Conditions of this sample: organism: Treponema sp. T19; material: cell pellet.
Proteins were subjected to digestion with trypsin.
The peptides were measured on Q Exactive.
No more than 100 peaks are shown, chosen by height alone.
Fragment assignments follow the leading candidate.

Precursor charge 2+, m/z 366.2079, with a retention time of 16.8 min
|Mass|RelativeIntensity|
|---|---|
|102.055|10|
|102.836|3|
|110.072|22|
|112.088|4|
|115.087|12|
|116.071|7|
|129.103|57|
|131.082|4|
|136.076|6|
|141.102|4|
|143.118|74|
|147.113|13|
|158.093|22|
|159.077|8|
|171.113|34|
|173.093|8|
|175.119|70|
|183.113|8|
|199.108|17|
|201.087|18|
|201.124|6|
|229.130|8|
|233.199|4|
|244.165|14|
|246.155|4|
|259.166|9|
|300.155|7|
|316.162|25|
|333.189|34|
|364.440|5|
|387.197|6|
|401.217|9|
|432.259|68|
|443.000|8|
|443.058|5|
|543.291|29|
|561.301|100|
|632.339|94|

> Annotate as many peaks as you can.
y1 175.12, y2 246.16, y3 333.19, y4 432.26, y5 561.30, y6 632.34, b2 171.11, b3 300.16, y1-NH3 158.09, y2-NH3 229.13, y3-NH3 316.16, y5-H2O 543.29, a2 143.12, SA-CO internal 131.08, SA internal 159.08, AE-CO internal 173.09, AE internal 201.09, immonium E 102.06, immonium R-NH3 112.09

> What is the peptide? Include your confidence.
VAEVSAR
Confidence: 99%